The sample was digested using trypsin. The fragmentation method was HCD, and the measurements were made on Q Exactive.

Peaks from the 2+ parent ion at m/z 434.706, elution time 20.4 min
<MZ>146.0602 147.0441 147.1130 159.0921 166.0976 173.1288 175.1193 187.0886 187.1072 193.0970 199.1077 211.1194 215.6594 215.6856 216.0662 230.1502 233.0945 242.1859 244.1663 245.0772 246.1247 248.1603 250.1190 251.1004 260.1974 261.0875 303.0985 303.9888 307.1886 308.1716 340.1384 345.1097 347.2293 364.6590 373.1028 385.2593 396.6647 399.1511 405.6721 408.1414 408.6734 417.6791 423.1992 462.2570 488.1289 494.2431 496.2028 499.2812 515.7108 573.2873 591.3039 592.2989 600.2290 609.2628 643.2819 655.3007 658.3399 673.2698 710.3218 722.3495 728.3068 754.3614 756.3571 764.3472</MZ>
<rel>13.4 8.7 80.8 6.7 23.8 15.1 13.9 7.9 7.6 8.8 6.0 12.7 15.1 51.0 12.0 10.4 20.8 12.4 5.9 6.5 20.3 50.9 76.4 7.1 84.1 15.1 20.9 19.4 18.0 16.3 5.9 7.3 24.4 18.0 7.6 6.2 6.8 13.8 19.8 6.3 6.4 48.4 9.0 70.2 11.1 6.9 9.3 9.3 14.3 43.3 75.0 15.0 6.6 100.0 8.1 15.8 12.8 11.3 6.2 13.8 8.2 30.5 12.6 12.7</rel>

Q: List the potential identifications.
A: {"NYEDVTK": "99%"}

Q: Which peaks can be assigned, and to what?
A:
y1 147.1130
y2-H2O 230.1502
y2 248.1603
a2 250.1190
b2-NH3 261.0875
y3 347.2293
int(YED) 408.1414
y4 462.2570
y5-H2O 573.2873
y5 591.3039
y6 754.3614

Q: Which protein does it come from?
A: Replication protein A subunit (RPA1, Q0VCV0), residues 325 to 331.